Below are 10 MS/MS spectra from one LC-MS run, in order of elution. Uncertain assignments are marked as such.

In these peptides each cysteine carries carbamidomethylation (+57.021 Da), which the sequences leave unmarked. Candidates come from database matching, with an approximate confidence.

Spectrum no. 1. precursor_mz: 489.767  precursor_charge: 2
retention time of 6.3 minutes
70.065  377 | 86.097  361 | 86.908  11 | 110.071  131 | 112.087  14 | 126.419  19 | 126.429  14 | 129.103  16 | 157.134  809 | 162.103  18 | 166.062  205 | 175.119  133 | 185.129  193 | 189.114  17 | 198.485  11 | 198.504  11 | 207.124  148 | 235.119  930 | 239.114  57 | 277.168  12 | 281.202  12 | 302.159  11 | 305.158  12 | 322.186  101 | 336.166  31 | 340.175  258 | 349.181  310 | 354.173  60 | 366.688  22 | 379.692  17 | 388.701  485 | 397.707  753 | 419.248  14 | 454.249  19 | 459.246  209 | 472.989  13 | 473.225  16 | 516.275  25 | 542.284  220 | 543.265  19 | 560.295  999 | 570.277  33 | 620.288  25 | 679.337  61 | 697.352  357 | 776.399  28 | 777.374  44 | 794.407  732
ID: ALPHTHFR
Posterior probability: 99%
Modifications: none
Intensity explained: 93%
Peak labels: 70.065 -> P immonium | 86.097 -> L/I immonium | 110.071 -> H immonium | 112.087 -> R-17 immonium | 157.134 -> a(2) | 175.119 -> y(1) | 185.129 -> b(2) | 207.124 -> int PH-28 | 235.119 -> int PH | 239.114 -> int HT | 305.158 -> y(2)-17 | 322.186 -> y(2) | 336.166 -> int PHT | 340.175 -> y(5)-18^2 | 349.181 -> y(5)^2 | 388.701 -> y(6)-18^2 | 397.707 -> y(6)^2 | 454.249 -> y(7)^2 | 459.246 -> y(3) | 473.225 -> int PHTH | 542.284 -> y(4)-18 | 543.265 -> y(4)-17 | 560.295 -> y(4) | 679.337 -> y(5)-18 | 697.352 -> y(5) | 776.399 -> y(6)-18 | 777.374 -> y(6)-17 | 794.407 -> y(6)

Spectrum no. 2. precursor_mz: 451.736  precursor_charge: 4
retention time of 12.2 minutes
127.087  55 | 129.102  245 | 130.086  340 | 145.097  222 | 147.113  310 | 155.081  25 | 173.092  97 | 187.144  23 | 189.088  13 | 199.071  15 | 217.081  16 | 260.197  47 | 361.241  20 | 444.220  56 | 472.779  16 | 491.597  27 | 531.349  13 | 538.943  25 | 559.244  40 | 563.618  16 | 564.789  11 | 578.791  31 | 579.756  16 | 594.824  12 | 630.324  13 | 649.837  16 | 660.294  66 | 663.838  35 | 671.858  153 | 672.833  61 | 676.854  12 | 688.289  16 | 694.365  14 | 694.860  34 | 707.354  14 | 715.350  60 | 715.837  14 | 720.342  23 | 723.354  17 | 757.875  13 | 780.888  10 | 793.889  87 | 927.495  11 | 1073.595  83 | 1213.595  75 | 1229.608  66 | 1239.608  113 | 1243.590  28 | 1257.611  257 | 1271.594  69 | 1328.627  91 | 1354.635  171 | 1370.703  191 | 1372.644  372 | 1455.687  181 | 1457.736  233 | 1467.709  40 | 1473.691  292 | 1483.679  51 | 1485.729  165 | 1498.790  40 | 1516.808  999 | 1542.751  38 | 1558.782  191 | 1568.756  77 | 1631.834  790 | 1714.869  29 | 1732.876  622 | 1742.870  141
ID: ATDTRADEQERGITIK
Posterior probability: 99%
Modifications: none
Intensity explained: 52%
Peak labels: 129.102 -> y(1)-18 | 130.086 -> y(1)-17 | 145.097 -> a(2) | 147.113 -> y(1) | 155.081 -> b(2)-18 | 173.092 -> b(2) | 189.088 -> int TD-28 | 199.071 -> int TD-18 | 217.081 -> int TD | 260.197 -> y(2) | 361.241 -> y(3) | 444.220 -> int DTRA | 472.779 -> y(8)^2 | 531.349 -> y(5) | 559.244 -> b(10)^2 | 1073.595 -> y(9) | 1498.790 -> y(13)-18 | 1516.808 -> y(13) | 1631.834 -> y(14) | 1714.869 -> y(15)-18 | 1732.876 -> y(15)

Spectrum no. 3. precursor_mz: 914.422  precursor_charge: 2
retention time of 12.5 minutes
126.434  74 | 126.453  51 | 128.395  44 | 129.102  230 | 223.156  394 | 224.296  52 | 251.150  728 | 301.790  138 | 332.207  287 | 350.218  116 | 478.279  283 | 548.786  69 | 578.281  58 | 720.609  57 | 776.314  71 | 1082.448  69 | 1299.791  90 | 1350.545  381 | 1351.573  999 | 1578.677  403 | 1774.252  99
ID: HLVQPGDSTAEDTGEGSK
Posterior probability: 60%
Peak labels: 129.102 -> y(1)-18 | 223.156 -> a(2) | 251.150 -> b(2) | 332.207 -> b(3)-18 | 350.218 -> b(3) | 478.279 -> b(4) | 578.281 -> y(6) | 1350.545 -> y(14)

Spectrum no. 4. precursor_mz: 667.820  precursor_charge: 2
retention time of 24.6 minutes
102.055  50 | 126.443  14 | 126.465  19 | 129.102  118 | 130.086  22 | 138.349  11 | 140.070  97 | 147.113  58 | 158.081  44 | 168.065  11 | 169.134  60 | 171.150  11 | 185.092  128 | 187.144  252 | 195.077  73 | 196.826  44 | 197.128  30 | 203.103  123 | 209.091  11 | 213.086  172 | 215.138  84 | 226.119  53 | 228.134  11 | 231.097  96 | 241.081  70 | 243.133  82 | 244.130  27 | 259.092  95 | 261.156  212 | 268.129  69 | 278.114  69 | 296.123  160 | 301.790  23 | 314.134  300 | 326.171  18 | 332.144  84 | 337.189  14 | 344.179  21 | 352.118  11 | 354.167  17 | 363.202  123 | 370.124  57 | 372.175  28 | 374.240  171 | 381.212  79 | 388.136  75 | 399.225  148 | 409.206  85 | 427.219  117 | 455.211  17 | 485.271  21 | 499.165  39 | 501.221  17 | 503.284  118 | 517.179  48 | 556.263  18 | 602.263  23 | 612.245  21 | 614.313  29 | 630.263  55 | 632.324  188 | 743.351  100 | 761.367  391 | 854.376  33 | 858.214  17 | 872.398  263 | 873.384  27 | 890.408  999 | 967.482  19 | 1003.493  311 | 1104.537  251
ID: ETTIEEEELNK
Posterior probability: 99%
Modifications: none
Intensity explained: 77%
Peak labels: 102.055 -> a(1) | 129.102 -> y(1)-18 | 130.086 -> y(1)-17 | 147.113 -> y(1) | 187.144 -> int TI-28 | 197.128 -> int TI-18 | 203.103 -> a(2) | 213.086 -> b(2)-18 | 215.138 -> int TI | 228.134 -> int LN | 231.097 -> b(2) | 241.081 -> int EE-18 | 243.133 -> int IE | 244.130 -> y(2)-17 | 259.092 -> int EE | 261.156 -> y(2) | 314.134 -> b(3)-18 | 326.171 -> int TIE-18 | 332.144 -> b(3) | 344.179 -> int TIE | 354.167 -> int IEE-18 | 370.124 -> int EEE-18 | 372.175 -> int IEE | 374.240 -> y(3) | 388.136 -> int EEE | 427.219 -> b(4)-18 | 485.271 -> y(4)-18 | 501.221 -> int IEEE | 503.284 -> y(4) | 517.179 -> int EEEE | 556.263 -> b(5)-18 | 614.313 -> y(5)-18 | 632.324 -> y(5) | 743.351 -> y(6)-18 | 761.367 -> y(6) | 872.398 -> y(7)-18 | 873.384 -> y(7)-17 | 890.408 -> y(7) | 1003.493 -> y(8) | 1104.537 -> y(9)

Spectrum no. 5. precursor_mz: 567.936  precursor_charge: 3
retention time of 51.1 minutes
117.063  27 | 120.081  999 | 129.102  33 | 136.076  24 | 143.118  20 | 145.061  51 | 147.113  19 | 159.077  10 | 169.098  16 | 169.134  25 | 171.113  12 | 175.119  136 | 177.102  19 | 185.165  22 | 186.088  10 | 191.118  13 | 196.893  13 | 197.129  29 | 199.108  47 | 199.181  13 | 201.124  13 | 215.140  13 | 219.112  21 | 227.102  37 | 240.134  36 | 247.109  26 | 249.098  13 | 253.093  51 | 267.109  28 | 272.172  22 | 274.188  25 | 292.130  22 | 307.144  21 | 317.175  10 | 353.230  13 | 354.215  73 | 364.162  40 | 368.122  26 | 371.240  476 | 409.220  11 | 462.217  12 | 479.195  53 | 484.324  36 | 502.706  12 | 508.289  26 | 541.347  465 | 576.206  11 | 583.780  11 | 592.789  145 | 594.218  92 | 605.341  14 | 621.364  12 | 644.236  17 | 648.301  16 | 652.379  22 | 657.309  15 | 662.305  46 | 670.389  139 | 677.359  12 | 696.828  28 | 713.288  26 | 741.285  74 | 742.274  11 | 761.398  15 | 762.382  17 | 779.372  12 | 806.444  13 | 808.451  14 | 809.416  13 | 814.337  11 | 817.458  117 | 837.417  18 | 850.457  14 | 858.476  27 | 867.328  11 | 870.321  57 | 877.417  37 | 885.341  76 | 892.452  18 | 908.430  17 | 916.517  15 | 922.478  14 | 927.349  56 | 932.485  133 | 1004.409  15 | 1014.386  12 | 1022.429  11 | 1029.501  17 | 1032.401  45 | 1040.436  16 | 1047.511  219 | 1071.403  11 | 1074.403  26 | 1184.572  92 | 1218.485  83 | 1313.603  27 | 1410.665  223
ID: SGFPEHDDFEGLPVR
Posterior probability: 99%
Modifications: none
Intensity explained: 78%
Peak labels: 120.081 -> F immonium | 143.118 -> int GL-28 | 145.061 -> b(2) | 169.134 -> int PV-28 | 171.113 -> int GL | 175.119 -> y(1) | 197.129 -> int PV | 199.108 -> int PE-28 | 227.102 -> int PE | 249.098 -> int EH-18 | 253.093 -> int HD | 267.109 -> int EH | 274.188 -> y(2) | 292.130 -> b(3) | 353.230 -> y(3)-18 | 354.215 -> y(3)-17 | 364.162 -> int PEH | 368.122 -> int HDD | 371.240 -> y(3) | 484.324 -> y(4) | 541.347 -> y(5) | 583.780 -> y(10)-18^2 | 592.789 -> y(10)^2 | 594.218 -> int PEHDD | 648.301 -> y(11)-18^2 | 652.379 -> y(6)-18 | 657.309 -> y(11)^2 | 670.389 -> y(6) | 696.828 -> y(12)-18^2 | 741.285 -> int PEHDDF | 779.372 -> y(13)^2 | 817.458 -> y(7) | 867.328 -> b(8)-18 | 885.341 -> b(8) | 932.485 -> y(8) | 1004.409 -> a(9) | 1014.386 -> b(9)-18 | 1029.501 -> y(9)-18 | 1032.401 -> b(9) | 1047.511 -> y(9) | 1184.572 -> y(10) | 1313.603 -> y(11) | 1410.665 -> y(12)

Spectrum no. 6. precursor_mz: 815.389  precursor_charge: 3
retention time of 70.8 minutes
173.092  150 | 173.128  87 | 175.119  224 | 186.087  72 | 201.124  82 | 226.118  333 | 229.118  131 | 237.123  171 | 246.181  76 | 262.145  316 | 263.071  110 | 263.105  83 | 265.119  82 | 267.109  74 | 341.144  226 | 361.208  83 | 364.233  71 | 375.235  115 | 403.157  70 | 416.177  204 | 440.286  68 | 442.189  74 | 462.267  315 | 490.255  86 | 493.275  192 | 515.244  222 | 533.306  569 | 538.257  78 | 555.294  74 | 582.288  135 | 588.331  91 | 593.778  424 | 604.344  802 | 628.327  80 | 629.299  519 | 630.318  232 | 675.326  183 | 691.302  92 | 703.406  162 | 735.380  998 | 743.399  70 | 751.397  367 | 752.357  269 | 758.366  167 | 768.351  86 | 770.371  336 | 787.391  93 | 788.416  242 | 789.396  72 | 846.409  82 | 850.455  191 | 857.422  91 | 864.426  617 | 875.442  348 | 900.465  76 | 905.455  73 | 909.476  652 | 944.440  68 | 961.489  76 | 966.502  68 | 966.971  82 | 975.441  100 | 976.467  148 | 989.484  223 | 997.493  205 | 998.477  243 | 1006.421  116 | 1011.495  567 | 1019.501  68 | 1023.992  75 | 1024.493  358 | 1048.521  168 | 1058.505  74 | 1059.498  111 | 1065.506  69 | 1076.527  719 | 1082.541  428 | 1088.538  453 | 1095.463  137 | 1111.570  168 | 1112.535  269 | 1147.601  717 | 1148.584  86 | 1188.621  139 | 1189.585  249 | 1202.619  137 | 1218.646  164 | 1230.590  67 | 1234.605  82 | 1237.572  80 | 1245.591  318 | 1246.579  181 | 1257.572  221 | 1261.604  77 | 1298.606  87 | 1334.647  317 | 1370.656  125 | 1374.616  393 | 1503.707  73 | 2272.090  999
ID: VTDDM[Oxidation]IYTSAAALSNSLNADEVK
Posterior probability: 90%
Modifications: oxidation on M5
Intensity explained: 15%
Peak labels: 173.128 -> a(2) | 201.124 -> b(2) | 246.181 -> y(2) | 490.255 -> y(4) | 675.326 -> y(6) | 691.302 -> b(6) | 787.391 -> y(16)-17^2 | 788.416 -> y(7) | 857.422 -> y(8)-18 | 875.442 -> y(8) | 989.484 -> y(9) | 998.477 -> y(19)-18^2 | 1058.505 -> y(10)-18 | 1059.498 -> y(10)-17 | 1076.527 -> y(10) | 1095.463 -> b(10)-18 | 1189.585 -> y(11)

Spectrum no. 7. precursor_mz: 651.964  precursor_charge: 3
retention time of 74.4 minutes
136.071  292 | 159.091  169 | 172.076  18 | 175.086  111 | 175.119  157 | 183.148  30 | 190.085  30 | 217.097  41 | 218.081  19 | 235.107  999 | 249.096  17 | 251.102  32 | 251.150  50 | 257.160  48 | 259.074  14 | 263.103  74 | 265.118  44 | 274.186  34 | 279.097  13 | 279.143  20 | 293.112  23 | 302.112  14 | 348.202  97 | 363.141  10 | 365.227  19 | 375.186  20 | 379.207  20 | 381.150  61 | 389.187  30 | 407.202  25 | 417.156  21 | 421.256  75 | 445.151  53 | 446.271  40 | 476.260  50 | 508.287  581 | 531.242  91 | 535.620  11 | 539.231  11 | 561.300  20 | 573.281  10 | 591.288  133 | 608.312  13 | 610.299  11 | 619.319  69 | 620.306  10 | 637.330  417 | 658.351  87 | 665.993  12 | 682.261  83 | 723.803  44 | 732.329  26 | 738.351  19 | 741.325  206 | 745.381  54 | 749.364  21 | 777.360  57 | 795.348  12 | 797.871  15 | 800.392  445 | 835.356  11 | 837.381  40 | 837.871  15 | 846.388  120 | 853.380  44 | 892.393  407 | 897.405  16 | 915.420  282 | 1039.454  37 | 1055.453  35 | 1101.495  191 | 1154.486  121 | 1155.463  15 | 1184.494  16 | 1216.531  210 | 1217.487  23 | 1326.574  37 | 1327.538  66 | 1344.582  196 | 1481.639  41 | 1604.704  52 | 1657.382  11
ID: DFPLHQDWDYESFVR
Posterior probability: 99%
Modifications: none
Intensity explained: 74%
Peak labels: 159.091 -> W immonium | 175.119 -> y(1) | 235.107 -> a(2) | 251.102 -> int DY-28 | 251.150 -> int LH | 257.160 -> y(2)-17 | 263.103 -> b(2) | 265.118 -> int YE-28 | 274.186 -> y(2) | 279.097 -> int DY | 293.112 -> int YE | 302.112 -> int DW | 348.202 -> int PLH | 379.207 -> int LHQ | 381.150 -> int HQD | 421.256 -> y(3) | 476.260 -> int PLHQ | 508.287 -> y(4) | 591.288 -> int PLHQD | 610.299 -> b(5) | 619.319 -> y(5)-18 | 620.306 -> y(5)-17 | 637.330 -> y(5) | 723.803 -> b(11)^2 | 732.329 -> y(11)-18^2 | 738.351 -> b(6) | 741.325 -> y(11)^2 | 797.871 -> y(12)^2 | 800.392 -> y(6) | 837.381 -> y(13)-18^2 | 837.871 -> y(13)-17^2 | 846.388 -> y(13)^2 | 853.380 -> b(7) | 897.405 -> y(7)-18 | 915.420 -> y(7) | 1039.454 -> b(8) | 1101.495 -> y(8) | 1154.486 -> b(9) | 1216.531 -> y(9) | 1326.574 -> y(10)-18 | 1327.538 -> y(10)-17 | 1344.582 -> y(10) | 1481.639 -> y(11)

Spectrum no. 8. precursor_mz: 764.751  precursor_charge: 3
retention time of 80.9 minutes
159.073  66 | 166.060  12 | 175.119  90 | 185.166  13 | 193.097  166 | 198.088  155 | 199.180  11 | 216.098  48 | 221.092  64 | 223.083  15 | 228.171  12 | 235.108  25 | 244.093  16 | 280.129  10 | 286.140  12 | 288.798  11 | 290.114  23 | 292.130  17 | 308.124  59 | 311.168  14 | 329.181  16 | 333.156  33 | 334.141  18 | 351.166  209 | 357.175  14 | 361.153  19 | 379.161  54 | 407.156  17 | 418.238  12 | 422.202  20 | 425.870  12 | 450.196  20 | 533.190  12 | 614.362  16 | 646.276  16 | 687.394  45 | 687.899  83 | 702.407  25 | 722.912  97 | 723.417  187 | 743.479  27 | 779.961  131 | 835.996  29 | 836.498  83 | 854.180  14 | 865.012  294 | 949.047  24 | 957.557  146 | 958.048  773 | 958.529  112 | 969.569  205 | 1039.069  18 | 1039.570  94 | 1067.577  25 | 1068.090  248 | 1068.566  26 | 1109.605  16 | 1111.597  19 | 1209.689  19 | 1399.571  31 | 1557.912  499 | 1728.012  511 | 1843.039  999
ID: ASGYADGLLAFTRPEIIVSGVR
Posterior probability: 99%
Modifications: none
Intensity explained: 60%
Peak labels: 175.119 -> y(1) | 193.097 -> int GY-28 | 198.088 -> b(3)-18 | 216.098 -> b(3) | 221.092 -> int GY | 235.108 -> int YA | 244.093 -> int ADG | 286.140 -> int DGL | 290.114 -> int SGY-18 | 292.130 -> int GYA | 308.124 -> int SGY | 351.166 -> a(4) | 357.175 -> int ADGL | 361.153 -> b(4)-18 | 379.161 -> b(4) | 407.156 -> int GYAD | 418.238 -> y(4) | 422.202 -> a(5) | 450.196 -> b(5) | 687.394 -> y(12)^2 | 722.912 -> y(13)^2 | 743.479 -> y(7) | 835.996 -> y(15)^2 | 957.557 -> y(18)^2 | 969.569 -> y(9) | 1039.069 -> y(19)^2 | 1067.577 -> y(20)^2 | 1209.689 -> y(11)-17 | 1557.912 -> y(14) | 1728.012 -> y(16) | 1843.039 -> y(17)

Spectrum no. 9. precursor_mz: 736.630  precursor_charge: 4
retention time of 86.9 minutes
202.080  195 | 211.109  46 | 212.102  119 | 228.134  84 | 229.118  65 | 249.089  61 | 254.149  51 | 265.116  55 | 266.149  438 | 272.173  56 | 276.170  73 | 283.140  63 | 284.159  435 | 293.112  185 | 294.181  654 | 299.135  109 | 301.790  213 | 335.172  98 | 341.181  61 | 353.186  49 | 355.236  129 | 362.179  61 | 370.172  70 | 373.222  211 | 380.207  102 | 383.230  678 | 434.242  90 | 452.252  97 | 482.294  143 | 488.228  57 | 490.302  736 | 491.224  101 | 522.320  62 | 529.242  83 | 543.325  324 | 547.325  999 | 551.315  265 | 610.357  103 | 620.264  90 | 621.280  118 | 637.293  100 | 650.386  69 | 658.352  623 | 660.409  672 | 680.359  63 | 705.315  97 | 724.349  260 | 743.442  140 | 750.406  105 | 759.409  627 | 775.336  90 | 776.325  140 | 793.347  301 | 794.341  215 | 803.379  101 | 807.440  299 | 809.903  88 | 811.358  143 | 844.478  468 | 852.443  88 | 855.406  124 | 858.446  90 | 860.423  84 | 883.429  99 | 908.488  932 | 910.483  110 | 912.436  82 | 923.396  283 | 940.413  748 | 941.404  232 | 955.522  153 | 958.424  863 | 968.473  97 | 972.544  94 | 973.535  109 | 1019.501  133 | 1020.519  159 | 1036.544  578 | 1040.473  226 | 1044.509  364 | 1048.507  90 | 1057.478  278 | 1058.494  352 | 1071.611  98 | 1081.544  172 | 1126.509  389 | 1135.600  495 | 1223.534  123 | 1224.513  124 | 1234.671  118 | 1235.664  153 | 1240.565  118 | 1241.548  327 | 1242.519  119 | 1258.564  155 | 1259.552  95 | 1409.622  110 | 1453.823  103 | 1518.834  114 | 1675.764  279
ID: QLHEESSFVSNPAPSVVVQTM[Oxidation]LGPVFK
Posterior probability: 99%
Modifications: oxidation on M21
Intensity explained: 67%
Peak labels: 202.080 -> int SN | 212.102 -> int NP | 228.134 -> int VQ | 249.089 -> int TM[Oxidation] | 254.149 -> int GPV | 266.149 -> int PAP | 276.170 -> y(2)-18 | 283.140 -> int NPA | 284.159 -> int PSV | 294.181 -> y(2) | 299.135 -> int SNP | 362.179 -> b(3)-17 | 370.172 -> int SNPA | 383.230 -> int PSVV | 482.294 -> int PSVVV | 490.302 -> y(4) | 491.224 -> b(4)-17 | 529.242 -> b(9)^2 | 547.325 -> y(5) | 551.315 -> int PAPSVV | 610.357 -> int PSVVVQ | 620.264 -> b(5)-17 | 621.280 -> b(11)-17^2 | 637.293 -> b(5) | 660.409 -> y(6) | 705.315 -> b(13)-17^2 | 743.442 -> y(7)-64 | 750.406 -> y(14)-18^2 | 759.409 -> y(14)^2 | 793.347 -> b(7)-18 | 794.341 -> b(7)-17 | 807.440 -> y(7) | 811.358 -> b(7) | 855.406 -> b(16)^2 | 908.488 -> y(8) | 940.413 -> b(8)-18 | 941.404 -> b(8)-17 | 958.424 -> b(8) | 972.544 -> y(9)-64 | 1036.544 -> y(9) | 1040.473 -> b(9)-17 | 1057.478 -> b(9) | 1071.611 -> y(10)-64 | 1126.509 -> b(10)-18 | 1135.600 -> y(10) | 1234.671 -> y(11) | 1235.664 -> y(11) isotope | 1240.565 -> b(11)-18 | 1241.548 -> b(11)-17 | 1258.564 -> b(11) | 1409.622 -> b(13)-17

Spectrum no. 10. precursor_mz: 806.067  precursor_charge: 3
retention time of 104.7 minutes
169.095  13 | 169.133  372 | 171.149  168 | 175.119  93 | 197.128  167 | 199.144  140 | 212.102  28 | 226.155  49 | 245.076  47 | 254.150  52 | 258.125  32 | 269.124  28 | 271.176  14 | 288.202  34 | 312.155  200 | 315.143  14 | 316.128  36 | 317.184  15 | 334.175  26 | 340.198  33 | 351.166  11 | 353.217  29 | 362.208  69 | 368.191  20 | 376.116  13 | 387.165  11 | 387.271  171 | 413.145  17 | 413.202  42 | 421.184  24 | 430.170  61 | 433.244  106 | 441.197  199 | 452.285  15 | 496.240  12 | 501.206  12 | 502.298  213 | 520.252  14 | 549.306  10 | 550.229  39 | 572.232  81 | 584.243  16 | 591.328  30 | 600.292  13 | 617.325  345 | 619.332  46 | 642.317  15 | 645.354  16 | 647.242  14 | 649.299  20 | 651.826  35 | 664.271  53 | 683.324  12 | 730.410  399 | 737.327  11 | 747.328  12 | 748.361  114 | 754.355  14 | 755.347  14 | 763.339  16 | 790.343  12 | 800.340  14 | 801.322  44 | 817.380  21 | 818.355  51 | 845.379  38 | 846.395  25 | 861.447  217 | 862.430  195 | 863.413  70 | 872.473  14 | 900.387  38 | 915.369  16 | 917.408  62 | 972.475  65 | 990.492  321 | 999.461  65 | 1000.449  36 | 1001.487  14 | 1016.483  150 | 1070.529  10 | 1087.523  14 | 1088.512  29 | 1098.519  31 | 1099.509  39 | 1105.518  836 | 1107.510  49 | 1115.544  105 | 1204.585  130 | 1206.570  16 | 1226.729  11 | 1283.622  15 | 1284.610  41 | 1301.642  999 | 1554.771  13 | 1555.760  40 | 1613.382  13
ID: VVYAWENPGVPVDEMIDDVLR
Posterior probability: 99%
Modifications: none
Intensity explained: 81%
Peak labels: 169.133 -> int VP-28 | 171.149 -> a(2) | 175.119 -> y(1) | 197.128 -> int VP | 199.144 -> b(2) | 212.102 -> int NP | 245.076 -> int DE | 254.150 -> int PGV | 258.125 -> int AW | 269.124 -> int NPG | 271.176 -> y(2)-17 | 288.202 -> y(2) | 312.155 -> int PVD | 316.128 -> int WE | 334.175 -> int VYA | 353.217 -> int GVPV | 362.208 -> b(3) | 368.191 -> int NPGV | 376.116 -> int DEM | 387.165 -> int AWE | 387.271 -> y(3) | 421.184 -> int YAW | 430.170 -> int WEN | 433.244 -> b(4) | 441.197 -> int PVDE | 501.206 -> int AWEN | 502.298 -> y(4) | 520.252 -> int VYAW | 550.229 -> int YAWE | 600.292 -> y(5)-17 | 617.325 -> y(5) | 642.317 -> y(11)-18^2 | 730.410 -> y(6) | 748.361 -> b(6) | 845.379 -> b(7)-17 | 861.447 -> y(7) | 972.475 -> y(8)-18 | 990.492 -> y(8) | 999.461 -> b(9)-17 | 1016.483 -> b(9) | 1098.519 -> b(10)-17 | 1105.518 -> y(9) | 1115.544 -> b(10) | 1204.585 -> y(10) | 1283.622 -> y(11)-18 | 1284.610 -> y(11)-17 | 1301.642 -> y(11) | 1554.771 -> y(14)

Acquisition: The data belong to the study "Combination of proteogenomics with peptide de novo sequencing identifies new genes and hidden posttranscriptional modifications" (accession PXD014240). Taxon: Sordaria macrospora. Experimental condition: strain: R19027 (wild type); genotype: wild type; genome: PRJNA391581; material: mycelium; time: 7 days; medium: BMM liquid medium; method: trypsin digestion, pH 8. Digestion enzyme: trypsin.